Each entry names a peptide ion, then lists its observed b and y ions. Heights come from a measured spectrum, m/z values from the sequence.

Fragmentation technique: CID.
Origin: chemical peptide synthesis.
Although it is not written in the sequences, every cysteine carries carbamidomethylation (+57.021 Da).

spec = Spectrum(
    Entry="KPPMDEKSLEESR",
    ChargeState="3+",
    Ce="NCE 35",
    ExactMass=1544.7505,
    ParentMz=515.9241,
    masses=[162.108, 175.119, 196.100, 226.155, 260.622, 262.151, 285.141, 317.164, 323.208, 360.680, 391.194, 413.710, 424.727, 454.248, 457.226, 489.249, 513.768, 520.236, 546.762, 569.275, 578.289, 612.282, 633.320, 642.811, 660.809, 686.327, 698.318, 709.335, 720.352, 826.413, 848.447, 913.445, 977.490, 1026.529, 1092.517, 1223.557, 1320.610],
    heights=[1, 7, 1, 39, 5, 115, 3, 6, 3, 16, 57, 13, 32, 434, 21, 317, 1, 62, 19, 260, 25, 30, 86, 98, 379, 13, 65, 1000, 158, 56, 9, 2, 11, 1, 4, 1, 1],
    annotation=["b3++", "y1+", "y3++", "b2+", "y4++", "y2+", "b5++", "y5++", "b3+", "y6++", "y3+", "b7++", "y7++", "b4+", "b8++", "y8++", "b9++", "y4+", "y9++", "b5+", "b10++", "y10++", "y5+", "b11++", "y11++", "b12++", "b6+", "y12++", "y6+", "b7+", "y7+", "b8+", "y8+", "b9+", "y9+", "y10+", "y11+"]
)

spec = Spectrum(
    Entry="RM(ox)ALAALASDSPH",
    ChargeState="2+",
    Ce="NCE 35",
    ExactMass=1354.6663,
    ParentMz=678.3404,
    masses=[253.130, 304.144, 307.132, 315.673, 340.162, 372.215, 375.181, 399.193, 407.734, 451.250, 455.188, 488.265, 491.254, 508.763, 526.772, 542.221, 552.279, 559.302, 600.290, 600.806, 613.258, 630.339, 726.342, 743.423, 797.379, 814.460, 868.416, 901.492, 981.500, 1016.519, 1052.537, 1103.551, 1199.573, 1200.604],
    heights=[397, 28, 1, 10, 214, 69, 26, 2, 91, 21, 73, 47, 10, 15, 8, 235, 79, 94, 6, 42, 276, 188, 146, 321, 107, 339, 78, 89, 26, 794, 24, 1000, 39, 88],
    annotation=["y2+", "b2+", "y6++", "b6++", "y3+", "b7++", "b3+", "y8++", "b8++", "b9++", "y4+", "b4+", "y10++", "b10++", "y11++", "y5+", "b11++", "b5+", "y12++", "b12++", "y6+", "b6+", "y7+", "b7+", "y8+", "b8+", "y9+", "b9+", "y10+", "b10+", "y11+", "b11+", "y12+", "b12+"]
)

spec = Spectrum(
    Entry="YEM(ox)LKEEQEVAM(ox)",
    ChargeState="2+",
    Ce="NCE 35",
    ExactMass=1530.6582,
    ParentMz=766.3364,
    masses=[237.090, 293.113, 336.159, 440.149, 465.201, 470.210, 490.224, 534.239, 546.766, 553.233, 593.260, 598.761, 620.283, 648.295, 681.328, 683.813, 722.303, 810.370, 851.345, 939.413, 979.440, 1067.471, 1092.524, 1196.514, 1239.560, 1295.582, 1366.620, 1368.602],
    heights=[186, 19, 76, 63, 77, 17, 3, 11, 3, 92, 111, 166, 49, 190, 100, 211, 78, 72, 105, 193, 98, 215, 50, 228, 39, 1000, 467, 22],
    annotation=["y2+", "b2+", "y3+", "b3+", "y4+", "b7++", "y8++", "b8++", "y9++", "b4+", "y5+", "b9++", "y10++", "b10++", "b5+", "b11++", "y6+", "b6+", "y7+", "b7+", "y8+", "b8+", "y9+", "b9+", "y10+", "b10+", "b11+", "y11+"]
)

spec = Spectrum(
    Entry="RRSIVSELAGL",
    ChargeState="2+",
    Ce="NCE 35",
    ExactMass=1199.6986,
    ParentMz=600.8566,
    masses=[189.123, 260.160, 306.701, 313.210, 350.217, 373.245, 400.242, 414.738, 471.280, 502.287, 506.799, 513.326, 522.806, 535.309, 589.319, 612.394, 688.388, 699.426, 801.472, 828.469, 888.504, 941.553, 1012.590, 1044.605, 1069.611],
    heights=[57, 49, 40, 54, 75, 60, 33, 1000, 446, 12, 486, 58, 65, 896, 27, 21, 3, 19, 13, 30, 9, 60, 11, 22, 31],
    annotation=["y2+", "y3+", "b5++", "b2+", "b6++", "y4+", "b3+", "b7++", "b8++", "y5+", "b9++", "b4+", "y10++", "b10++", "y6+", "b5+", "y7+", "b6+", "y8+", "b7+", "y9+", "b8+", "b9+", "y10+", "b10+"]
)

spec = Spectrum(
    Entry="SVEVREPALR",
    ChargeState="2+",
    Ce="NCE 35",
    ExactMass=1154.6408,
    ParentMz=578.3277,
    masses=[175.119, 187.108, 286.164, 288.203, 316.150, 359.240, 371.222, 399.211, 415.219, 420.756, 434.730, 456.293, 485.277, 491.272, 534.812, 571.320, 585.336, 700.362, 741.437, 797.415, 840.505, 868.452, 969.548, 981.536],
    heights=[80, 37, 3, 16, 43, 8, 12, 3, 21, 1000, 7, 704, 24, 8, 39, 92, 84, 412, 6, 6, 12, 99, 5, 261],
    annotation=["y1+", "b2+", "b5++", "y2+", "b3+", "y3+", "y6++", "b7++", "b4+", "y7++", "b8++", "y4+", "y8++", "b9++", "y9++", "b5+", "y5+", "b6+", "y6+", "b7+", "y7+", "b8+", "y8+", "b9+"]
)

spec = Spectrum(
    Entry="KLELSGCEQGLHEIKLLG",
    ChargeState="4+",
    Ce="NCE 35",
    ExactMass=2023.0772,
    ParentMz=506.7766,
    masses=[186.118, 189.123, 242.186, 270.501, 272.197, 286.176, 302.207, 308.196, 314.687, 327.203, 336.718, 369.889, 371.229, 394.702, 405.248, 412.903, 430.302, 451.559, 459.223, 461.790, 466.247, 484.313, 485.254, 490.300, 494.573, 514.264, 523.253, 532.268, 543.386, 551.763, 551.959, 554.330, 571.345, 574.966, 594.973, 608.306, 612.661, 618.851, 628.366, 650.356, 672.429, 698.866, 727.377, 741.356, 770.893, 788.397, 797.898, 809.488, 827.435, 861.946, 917.440, 918.488, 922.572, 979.594, 1102.520, 1107.652],
    heights=[3, 16, 30, 4, 16, 40, 6, 4, 43, 18, 7, 50, 141, 122, 49, 99, 12, 34, 141, 51, 215, 193, 486, 222, 29, 81, 93, 6, 45, 102, 102, 462, 147, 18, 44, 14, 15, 1000, 124, 71, 18, 238, 235, 11, 23, 43, 20, 9, 3, 1, 15, 8, 1, 1, 1, 1],
    annotation=["b3++", "y2+", "b2+", "y7+++", "y5++", "b5++", "y3+", "y8+++", "b6++", "y9+++", "y6++", "y10+++", "b3+", "b7++", "y7++", "y11+++", "y4+", "b12+++", "b8++", "y8++", "y12+++", "b4+", "y13+++", "y9++", "b13+++", "y14+++", "b9++", "b14+++", "y5+", "b10++", "y15+++", "y10++", "b5+", "b15+++", "y16+++", "b11++", "b16+++", "y11++", "b6+", "b17+++", "y6+", "y12++", "y13++", "b13++", "y14++", "b7+", "b14++", "y7+", "y15++", "b15++", "b8+", "b16++", "y8+", "y9+", "b10+", "y10+"]
)

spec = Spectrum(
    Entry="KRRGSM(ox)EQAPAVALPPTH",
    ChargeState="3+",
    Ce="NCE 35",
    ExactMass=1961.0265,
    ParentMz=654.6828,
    masses=[221.156, 226.119, 257.124, 285.203, 293.183, 318.179, 354.177, 367.713, 403.232, 431.222, 441.304, 451.230, 487.277, 495.251, 498.326, 530.769, 551.306, 564.314, 579.296, 614.814, 664.349, 689.345, 699.867, 732.393, 734.420, 756.409, 761.372, 804.936, 805.457, 839.422, 853.462, 861.436, 902.509, 903.986, 917.473, 973.547, 989.495, 1060.532, 1101.605, 1157.584, 1228.621, 1230.648],
    heights=[2, 4, 11, 2, 3, 5, 49, 6, 1, 30, 6, 333, 7, 11, 16, 26, 15, 28, 5, 23, 31, 3, 191, 14, 36, 1000, 6, 110, 110, 18, 34, 14, 31, 336, 8, 6, 1, 1, 7, 1, 1, 1],
    annotation=["b3++", "y4++", "y2+", "b2+", "b5++", "y6++", "y3+", "y7++", "y8++", "b7++", "b3+", "y4+", "y10++", "b8++", "b4+", "b9++", "y11++", "y5+", "b10++", "b11++", "b12++", "y13++", "b13++", "b6+", "y7+", "b14++", "y15++", "b15++", "y8+", "y16++", "b16++", "b7+", "y9+", "b17++", "y17++", "y10+", "b8+", "b9+", "y11+", "b10+", "b11+", "y12+"]
)

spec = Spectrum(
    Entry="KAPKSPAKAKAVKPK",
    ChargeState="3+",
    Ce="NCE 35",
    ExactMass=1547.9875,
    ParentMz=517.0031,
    masses=[147.113, 200.139, 244.166, 297.192, 335.734, 340.708, 371.253, 372.261, 404.756, 425.287, 471.329, 504.322, 512.319, 539.840, 542.366, 562.861, 589.374, 609.372, 626.909, 653.422, 670.461, 675.435, 680.409, 701.948, 710.954, 741.498, 808.504, 869.593, 879.541, 1037.683],
    heights=[6, 53, 76, 4, 27, 7, 75, 13, 89, 19, 40, 492, 24, 44, 125, 206, 259, 121, 99, 169, 40, 1000, 33, 66, 747, 46, 39, 7, 11, 8],
    annotation=["y1+", "b2+", "y2+", "b3+", "y6++", "b7++", "y7++", "y3+", "b8++", "b4+", "y4+", "b10++", "b5+", "b11++", "y5+", "y11++", "b12++", "b6+", "y12++", "b13++", "y6+", "y13++", "b7+", "b14++", "y14++", "y7+", "b8+", "y8+", "b9+", "y10+"]
)

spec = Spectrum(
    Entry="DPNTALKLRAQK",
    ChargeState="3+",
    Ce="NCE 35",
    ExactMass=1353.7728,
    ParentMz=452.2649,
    masses=[138.089, 147.113, 173.608, 213.087, 251.658, 275.171, 308.200, 327.130, 346.208, 372.248, 428.178, 428.790, 464.309, 499.215, 502.310, 514.832, 540.812, 571.854, 604.841, 612.299, 615.394, 620.380, 740.394, 743.489, 853.478, 856.573, 927.610, 1009.579, 1080.616],
    heights=[1, 46, 2, 124, 9, 5, 96, 39, 35, 80, 114, 204, 501, 75, 26, 708, 28, 1000, 109, 112, 114, 224, 7, 23, 7, 10, 1, 1, 1],
    annotation=["y2++", "y1+", "y3++", "b2+", "y4++", "y2+", "y5++", "b3+", "y3+", "y6++", "b4+", "y7++", "y8++", "b5+", "y4+", "y9++", "b10++", "y10++", "b11++", "b6+", "y5+", "y11++", "b7+", "y6+", "b8+", "y7+", "y8+", "b9+", "b10+"]
)

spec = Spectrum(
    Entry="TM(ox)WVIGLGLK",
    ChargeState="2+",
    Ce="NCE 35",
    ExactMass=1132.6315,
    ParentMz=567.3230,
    masses=[244.166, 249.090, 260.197, 317.218, 350.242, 430.302, 435.170, 443.281, 487.324, 516.799, 534.238, 600.408, 647.322, 699.476, 704.344, 817.428, 874.449, 885.556, 987.533, 1032.591],
    heights=[1, 199, 6, 71, 1, 24, 99, 9, 211, 68, 124, 235, 72, 194, 13, 49, 11, 1000, 31, 5],
    annotation=["y5++", "b2+", "y2+", "y3+", "y7++", "y4+", "b3+", "y8++", "y5+", "y9++", "b4+", "y6+", "b5+", "y7+", "b6+", "b7+", "b8+", "y8+", "b9+", "y9+"]
)

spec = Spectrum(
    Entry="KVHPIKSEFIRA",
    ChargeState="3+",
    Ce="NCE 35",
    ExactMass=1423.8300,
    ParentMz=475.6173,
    masses=[183.118, 228.171, 231.645, 246.156, 288.187, 318.179, 352.234, 359.240, 361.695, 365.230, 395.750, 425.743, 460.272, 462.282, 482.285, 506.309, 530.811, 575.366, 590.348, 599.341, 635.351, 648.875, 703.461, 722.383, 850.478, 963.562, 1060.615],
    heights=[95, 79, 3, 90, 31, 9, 167, 99, 96, 245, 53, 185, 443, 140, 4, 404, 905, 228, 593, 1000, 291, 980, 138, 295, 36, 41, 74],
    annotation=["b3++", "b2+", "b4++", "y2+", "b5++", "y5++", "b6++", "y3+", "y6++", "b3+", "b7++", "y7++", "b8++", "b4+", "y8++", "y4+", "y9++", "b5+", "b10++", "y10++", "y5+", "y11++", "b6+", "y6+", "y7+", "y8+", "y9+"]
)

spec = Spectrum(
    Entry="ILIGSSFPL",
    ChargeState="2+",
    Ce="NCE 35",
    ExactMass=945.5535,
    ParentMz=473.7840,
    masses=[227.175, 229.155, 340.259, 376.223, 397.281, 463.255, 484.313, 550.287, 571.345, 607.309, 718.413, 720.393, 815.466, 833.477],
    heights=[222, 1000, 128, 150, 77, 235, 172, 55, 101, 234, 796, 435, 88, 28],
    annotation=["b2+", "y2+", "b3+", "y3+", "b4+", "y4+", "b5+", "y5+", "b6+", "y6+", "b7+", "y7+", "b8+", "y8+"]
)

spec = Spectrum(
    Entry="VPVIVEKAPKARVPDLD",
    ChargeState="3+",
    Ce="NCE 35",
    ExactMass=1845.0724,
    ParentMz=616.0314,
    masses=[197.128, 247.129, 296.197, 362.156, 383.247, 393.211, 409.281, 457.259, 459.209, 467.292, 505.785, 508.349, 531.340, 541.304, 558.277, 566.858, 605.351, 637.392, 644.909, 669.872, 694.443, 714.378, 719.407, 765.487, 775.949, 785.415, 800.483, 825.483, 836.524, 857.025, 874.009, 913.510, 933.577, 1010.563, 1061.672, 1081.600, 1132.709, 1209.695, 1288.810, 1338.738, 1437.806],
    heights=[69, 20, 36, 2, 7, 3, 36, 12, 31, 7, 134, 23, 28, 137, 48, 25, 152, 40, 27, 97, 27, 16, 487, 47, 922, 50, 150, 1000, 22, 184, 334, 22, 2, 53, 2, 15, 1, 2, 1, 1, 1],
    annotation=["b2+", "y2+", "b3+", "y3+", "b7++", "y7++", "b4+", "y8++", "y4+", "b9++", "y9++", "b5+", "b10++", "y10++", "y5+", "b11++", "y11++", "b6+", "b12++", "y12++", "b13++", "y6+", "y13++", "b7+", "y14++", "y7+", "b15++", "y15++", "b8+", "b16++", "y16++", "y8+", "b9+", "y9+", "b10+", "y10+", "b11+", "y11+", "b12+", "y12+", "y13+"]
)

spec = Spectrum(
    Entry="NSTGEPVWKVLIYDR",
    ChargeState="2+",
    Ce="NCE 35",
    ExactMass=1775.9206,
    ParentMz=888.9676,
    masses=[290.146, 303.130, 360.151, 453.209, 489.194, 500.248, 546.814, 549.783, 566.293, 586.247, 596.348, 606.325, 644.874, 662.867, 679.377, 685.315, 709.396, 737.906, 744.398, 778.446, 788.430, 801.912, 831.946, 871.394, 906.541, 999.489, 1092.620, 1098.558, 1191.688, 1211.642, 1288.741, 1324.726, 1417.784, 1474.805, 1487.789, 1575.853, 1602.816, 1662.885],
    heights=[13, 5, 4, 183, 43, 2, 31, 3, 156, 5, 12, 5, 392, 3, 283, 38, 13, 150, 6, 292, 318, 6, 151, 181, 228, 27, 327, 99, 52, 69, 1000, 91, 38, 91, 16, 15, 102, 2],
    annotation=["y2+", "b3+", "b4+", "y3+", "b5+", "b9++", "y8++", "b10++", "y4+", "b6+", "y9++", "b11++", "y10++", "b12++", "y5+", "b7+", "y11++", "y12++", "b13++", "y6+", "y13++", "b14++", "y14++", "b8+", "y7+", "b9+", "y8+", "b10+", "y9+", "b11+", "y10+", "b12+", "y11+", "y12+", "b13+", "y13+", "b14+", "y14+"]
)